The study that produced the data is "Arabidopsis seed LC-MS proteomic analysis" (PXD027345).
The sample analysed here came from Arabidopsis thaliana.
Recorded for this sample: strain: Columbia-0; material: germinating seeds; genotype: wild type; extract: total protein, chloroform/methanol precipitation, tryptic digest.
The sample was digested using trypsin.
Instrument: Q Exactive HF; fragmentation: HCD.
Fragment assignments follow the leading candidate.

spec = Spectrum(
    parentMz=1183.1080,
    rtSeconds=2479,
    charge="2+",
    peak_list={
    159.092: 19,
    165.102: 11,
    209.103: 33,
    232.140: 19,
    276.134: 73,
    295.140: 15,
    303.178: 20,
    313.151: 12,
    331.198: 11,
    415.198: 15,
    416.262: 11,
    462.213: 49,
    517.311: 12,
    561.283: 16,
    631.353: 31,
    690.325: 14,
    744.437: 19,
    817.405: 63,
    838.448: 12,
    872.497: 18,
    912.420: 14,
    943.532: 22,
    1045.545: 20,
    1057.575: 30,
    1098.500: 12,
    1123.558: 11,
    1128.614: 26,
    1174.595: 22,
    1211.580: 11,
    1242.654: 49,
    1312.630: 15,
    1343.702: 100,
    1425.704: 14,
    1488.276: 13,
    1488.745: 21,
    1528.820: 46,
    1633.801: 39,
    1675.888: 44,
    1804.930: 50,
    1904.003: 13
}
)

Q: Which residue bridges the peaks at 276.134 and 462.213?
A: With a residue mass of 186.079, tryptophan (W) matches the gap of 186.079.

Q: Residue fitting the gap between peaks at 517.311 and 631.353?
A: A gap of 114.042 fits asparagine (N), residue mass 114.043.

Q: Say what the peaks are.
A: 159.092 -> imm. W, 232.140 -> y2, 276.134 -> b2, 303.178 -> y3, 415.198 -> int. WVE, 416.262 -> y4, 462.213 -> b3, 517.311 -> y5, 561.283 -> b4, 631.353 -> y6, 690.325 -> b5, 744.437 -> y7, 838.448 -> y15^2, 872.497 -> y8, 943.532 -> y9, 1045.545 -> y18^2, 1057.575 -> y10, 1123.558 -> b8, 1128.614 -> y11, 1174.595 -> parent-NH3^2, 1242.654 -> y12, 1343.702 -> y13, 1528.820 -> y14, 1675.888 -> y15, 1804.930 -> y16, 1904.003 -> y17

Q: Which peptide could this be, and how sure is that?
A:
1. FQWVEFK[Carbamidomethyl]TNANAQINTLAGR	90%

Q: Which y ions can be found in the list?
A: y2, y3, y4, y5, y6, y7, y8, y9, y10, y11, y12, y13, y14, y15, y16, y17 and y18.

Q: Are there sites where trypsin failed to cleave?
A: It has none.

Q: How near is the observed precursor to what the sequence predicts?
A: The m/z calculates to 1183.1060, so the error is +1.7 ppm.